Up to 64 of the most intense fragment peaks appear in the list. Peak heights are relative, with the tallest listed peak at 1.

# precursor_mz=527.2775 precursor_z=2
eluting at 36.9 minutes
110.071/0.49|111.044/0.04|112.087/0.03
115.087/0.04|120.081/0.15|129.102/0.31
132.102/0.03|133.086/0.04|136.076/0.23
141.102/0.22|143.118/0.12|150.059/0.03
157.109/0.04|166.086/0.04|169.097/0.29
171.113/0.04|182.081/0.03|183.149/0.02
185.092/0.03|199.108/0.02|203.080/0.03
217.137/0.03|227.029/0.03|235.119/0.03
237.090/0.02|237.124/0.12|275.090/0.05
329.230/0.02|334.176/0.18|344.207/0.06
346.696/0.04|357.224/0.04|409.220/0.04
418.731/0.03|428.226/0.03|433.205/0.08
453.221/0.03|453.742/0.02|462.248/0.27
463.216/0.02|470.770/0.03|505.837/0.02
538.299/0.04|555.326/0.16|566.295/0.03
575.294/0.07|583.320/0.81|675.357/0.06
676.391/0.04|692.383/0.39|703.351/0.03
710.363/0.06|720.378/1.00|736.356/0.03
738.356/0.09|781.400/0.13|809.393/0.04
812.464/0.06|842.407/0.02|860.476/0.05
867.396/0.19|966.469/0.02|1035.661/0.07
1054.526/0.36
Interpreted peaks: {"y1+ +F": 166.086, "y2+ +A": 237.124, "y3+ +P": 334.176, "b3+ +RSL": 357.224, "b5+ +PE": 583.320, "b6+ +H": 720.378, "b7++ +P": 409.220, "y4-H2O+": 453.221, "b5-NH3+": 566.295, "b6-NH3+": 703.351, "a3+": 329.230, "a5+": 555.326, "a6+": 692.383, "int(PA-CO)": 141.102, "int(PA)": 169.097, "int(HP)": 235.119, "imm(H)": 110.071, "imm(R-NH3)": 112.087, "imm(F)": 120.081}
Proposed sequence: RSLPEHPAF (99%)
Modifications: none
Formula: C48H72N14O13
Calculated monoisotopic mass: 1052.5403 Da
Error: +0.1 ppm
Explained intensity: 57%
Bonds covered: 5 of 8
Observed mass: 1052.540 Da
Order not fixed by the main ion series: R1-L3, P4-E5

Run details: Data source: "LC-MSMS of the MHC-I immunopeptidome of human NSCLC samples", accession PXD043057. Species of origin: Homo sapiens. Conditions of this sample: material: lung tumor tissue; clinical group: non-small cell lung carcinoma; extract: MHC class I immunoprecipitation (W6/32), eluted peptides. Note that the peptides were measured with no protease digestion. The mass spectrometer was orbitrap.